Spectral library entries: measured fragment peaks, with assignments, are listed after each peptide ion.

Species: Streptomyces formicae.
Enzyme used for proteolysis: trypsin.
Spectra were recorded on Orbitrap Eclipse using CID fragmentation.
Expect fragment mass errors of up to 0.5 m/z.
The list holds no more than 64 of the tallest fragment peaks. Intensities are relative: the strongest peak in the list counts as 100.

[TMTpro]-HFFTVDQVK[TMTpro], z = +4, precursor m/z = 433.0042
169.1|1
197.1|2
226.2|4
275.7|5
276.2|2
295.2|1
320.9|1
359.2|3
368.8|3
372.2|2
376.2|1
384.7|2
388.2|4
393.9|22
397.2|6 "y4^2"
397.8|5
405.2|4
405.9|4
406.2|2
411.9|18
415.2|6
417.6|7
419.1|1
419.5|1
421.2|14
423.8|3
424.3|7
450.3|5
451.3|65 "y1"
451.8|3
452.3|8
459.7|1
468.7|2
526.3|5 "b6^2"
526.7|3
534.8|5
535.3|2
550.4|7 "y2"
551.4|1 "y2+i"
569.3|1
576.3|2
581.3|1
589.7|6
590.3|100 "b7^2"
590.9|40
639.9|4 "b8^2"
640.4|1
668.4|6
669.4|2
Confidence in the match: confident